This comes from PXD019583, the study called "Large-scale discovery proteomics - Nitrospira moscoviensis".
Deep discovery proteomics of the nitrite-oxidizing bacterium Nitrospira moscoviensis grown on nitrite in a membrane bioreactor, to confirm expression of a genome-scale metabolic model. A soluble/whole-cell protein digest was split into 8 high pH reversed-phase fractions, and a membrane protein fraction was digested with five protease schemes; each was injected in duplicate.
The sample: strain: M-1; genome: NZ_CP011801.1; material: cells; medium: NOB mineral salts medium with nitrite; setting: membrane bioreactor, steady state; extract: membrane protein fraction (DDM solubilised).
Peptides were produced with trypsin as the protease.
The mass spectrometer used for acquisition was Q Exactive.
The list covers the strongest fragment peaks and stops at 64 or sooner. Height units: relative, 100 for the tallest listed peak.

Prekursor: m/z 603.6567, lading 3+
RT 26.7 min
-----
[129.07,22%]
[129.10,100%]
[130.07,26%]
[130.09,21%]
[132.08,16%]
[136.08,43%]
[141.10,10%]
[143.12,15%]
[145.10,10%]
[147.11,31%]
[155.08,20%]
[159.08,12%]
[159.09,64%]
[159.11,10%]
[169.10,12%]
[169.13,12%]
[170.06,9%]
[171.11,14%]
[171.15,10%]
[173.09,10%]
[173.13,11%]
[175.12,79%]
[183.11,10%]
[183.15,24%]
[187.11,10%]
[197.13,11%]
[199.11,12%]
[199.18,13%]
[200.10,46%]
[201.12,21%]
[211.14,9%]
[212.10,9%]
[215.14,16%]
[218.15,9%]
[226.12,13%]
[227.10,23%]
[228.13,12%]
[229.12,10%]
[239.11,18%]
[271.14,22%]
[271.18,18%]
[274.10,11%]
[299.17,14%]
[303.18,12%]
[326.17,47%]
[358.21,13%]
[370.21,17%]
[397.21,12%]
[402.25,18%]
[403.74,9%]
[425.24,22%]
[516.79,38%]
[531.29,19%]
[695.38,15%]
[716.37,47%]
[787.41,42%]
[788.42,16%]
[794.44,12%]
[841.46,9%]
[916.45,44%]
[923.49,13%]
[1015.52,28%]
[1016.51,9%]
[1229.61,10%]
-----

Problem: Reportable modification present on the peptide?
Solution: No.

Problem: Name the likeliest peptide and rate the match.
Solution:
- AGAVAPLDVVEAGQEVQR (prob. 0.99)

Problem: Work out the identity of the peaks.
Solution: y1 (175.12), y2 (303.18), y3 (402.25), y4 (531.29), y6 (716.37), y7 (787.41), y8 (916.45), y9 (1015.52), y11 (1229.61), b2 (129.07), b3 (200.10), b4 (299.17), b5 (370.21), b8 (695.38), b9 (794.44), a4 (271.18), GAV internal (228.13), PLD internal (326.17), APLD internal (397.21)

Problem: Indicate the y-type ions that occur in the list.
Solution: y1, y2, y3, y4, y6, y7, y8, y9 and y11.

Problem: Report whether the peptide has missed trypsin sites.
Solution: None were missed.

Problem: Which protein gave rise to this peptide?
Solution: Putative Outer membrane efflux protein (NITMOv2_4293, A0A0K2GI97), residues 225 to 242.